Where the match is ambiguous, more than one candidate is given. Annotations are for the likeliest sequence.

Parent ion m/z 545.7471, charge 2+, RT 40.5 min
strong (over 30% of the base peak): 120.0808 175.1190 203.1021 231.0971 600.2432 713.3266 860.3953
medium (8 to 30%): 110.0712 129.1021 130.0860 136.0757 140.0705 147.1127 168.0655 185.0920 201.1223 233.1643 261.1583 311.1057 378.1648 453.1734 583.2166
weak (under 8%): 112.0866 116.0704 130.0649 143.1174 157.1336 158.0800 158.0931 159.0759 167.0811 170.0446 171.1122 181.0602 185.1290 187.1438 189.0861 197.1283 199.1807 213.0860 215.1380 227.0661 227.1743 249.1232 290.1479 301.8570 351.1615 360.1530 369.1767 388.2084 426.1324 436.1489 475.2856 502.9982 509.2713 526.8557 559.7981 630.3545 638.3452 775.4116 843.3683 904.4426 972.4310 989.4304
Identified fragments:
* 175.1190 = y1
* 290.1479 = y2
* 453.1734 = y3
* 600.2432 = y4
* 713.3266 = y5
* 860.3953 = y6
* 989.4304 = y7
* 231.0971 = b2
* 378.1648 = b3
* 158.0931 = y1-NH3
* 436.1489 = y3-NH3
* 583.2166 = y4-NH3
* 843.3683 = y6-NH3
* 213.0860 = b2-H2O
* 360.1530 = b3-H2O
* 203.1021 = a2
* 233.1643 = int. FL-CO
* 261.1583 = int. FL
* 311.1057 = int. FM[Dioxidation]
* 426.1324 = int. FM[Dioxidation]D
* 112.0866 = immonium R-NH3
* 120.0808 = immonium F
Best candidate: TEFLFM[Dioxidation]DR [very likely, 90%]
PTMs: dioxidation on M6
Chemical formula: C48H71N11O16S
Error: -0.4 ppm
Explained intensity: 70%
Cleavages seen: 7 of 7
Neutral mass: 1089.480 Da
Residues the ladder does not order: none

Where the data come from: enzyme=trypsin. Recorded with HCD fragmentation (instrument: Q Exactive).